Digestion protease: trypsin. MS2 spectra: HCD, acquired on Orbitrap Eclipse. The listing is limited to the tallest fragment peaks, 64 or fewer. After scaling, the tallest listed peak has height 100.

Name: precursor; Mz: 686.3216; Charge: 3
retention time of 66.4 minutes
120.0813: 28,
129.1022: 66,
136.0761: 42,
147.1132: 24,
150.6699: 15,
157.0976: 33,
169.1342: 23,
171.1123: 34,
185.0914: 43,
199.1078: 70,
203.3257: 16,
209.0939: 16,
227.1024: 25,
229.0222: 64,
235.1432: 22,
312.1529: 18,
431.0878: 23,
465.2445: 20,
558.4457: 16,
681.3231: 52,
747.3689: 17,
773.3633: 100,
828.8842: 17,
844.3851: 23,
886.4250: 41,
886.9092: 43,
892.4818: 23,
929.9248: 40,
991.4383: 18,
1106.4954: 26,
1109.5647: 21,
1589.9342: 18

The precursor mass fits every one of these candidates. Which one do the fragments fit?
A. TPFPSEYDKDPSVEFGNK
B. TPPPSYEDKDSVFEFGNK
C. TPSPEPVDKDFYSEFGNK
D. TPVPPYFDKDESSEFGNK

TPSPEPVDKDFYSEFGNK, listed as C. The b and y ions that match come to 4 for A, 4 for B, 10 for C and 5 for D.

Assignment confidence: 99%
Identified fragments:
mz,ion
147.11,y1 +K
465.24,y4 +FGN
681.32,y6 +SE
844.39,y7 +Y
991.44,y8 +F
1106.50,y9 +D
773.36,y13(2+)
886.43,y15(2+) +PE
929.92,y16(2+) +S
199.11,b2 +TP
129.10,y1-18
828.88,y14-18(2+)
171.11,a2
157.10,internal PS-28
185.09,internal PS
209.09,internal PE-18
227.10,internal PE
120.08,Imm-F
136.08,Imm-Y